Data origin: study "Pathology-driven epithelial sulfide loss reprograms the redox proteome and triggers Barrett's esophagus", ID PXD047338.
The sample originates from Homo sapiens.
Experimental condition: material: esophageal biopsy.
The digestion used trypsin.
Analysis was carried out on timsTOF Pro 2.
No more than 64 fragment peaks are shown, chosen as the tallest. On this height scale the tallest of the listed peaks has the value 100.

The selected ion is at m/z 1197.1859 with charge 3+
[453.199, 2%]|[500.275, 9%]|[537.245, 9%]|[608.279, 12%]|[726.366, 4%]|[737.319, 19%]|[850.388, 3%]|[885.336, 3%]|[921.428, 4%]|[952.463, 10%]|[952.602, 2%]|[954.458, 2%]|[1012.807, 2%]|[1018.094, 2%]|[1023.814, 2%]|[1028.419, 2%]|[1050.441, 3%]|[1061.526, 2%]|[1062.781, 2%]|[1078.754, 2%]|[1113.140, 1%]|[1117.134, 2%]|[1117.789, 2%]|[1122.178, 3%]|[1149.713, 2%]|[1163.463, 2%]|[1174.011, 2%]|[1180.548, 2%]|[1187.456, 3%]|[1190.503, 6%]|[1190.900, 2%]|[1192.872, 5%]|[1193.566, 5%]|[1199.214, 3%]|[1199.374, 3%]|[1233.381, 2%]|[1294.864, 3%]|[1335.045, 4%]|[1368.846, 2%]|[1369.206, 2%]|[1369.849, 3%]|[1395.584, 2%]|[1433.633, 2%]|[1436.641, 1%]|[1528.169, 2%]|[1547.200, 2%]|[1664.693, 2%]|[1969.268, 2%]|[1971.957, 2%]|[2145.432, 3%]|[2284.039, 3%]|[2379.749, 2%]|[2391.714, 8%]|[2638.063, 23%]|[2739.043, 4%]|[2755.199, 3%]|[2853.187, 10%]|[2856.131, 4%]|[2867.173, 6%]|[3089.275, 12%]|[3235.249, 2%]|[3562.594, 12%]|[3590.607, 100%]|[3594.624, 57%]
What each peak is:
  537.245 y(4)
  608.279 y(5) +A
  737.319 y(6) +E
  850.388 y(7) +L
  921.428 y(8) +A
  2638.063 y(24)
  500.275 b(5)
  726.366 b(7) +PE
  952.463 b(9) +PE
  2853.187 b(27)
  453.199 int. PEPE
Peptide call: VTDALPEPEPPGAM(+15.99)AASEDEEEEEEALEAM(+15.99)QSR, probability 0.60 or none of these, probability 0.40
Observed mass: 3588.536 Da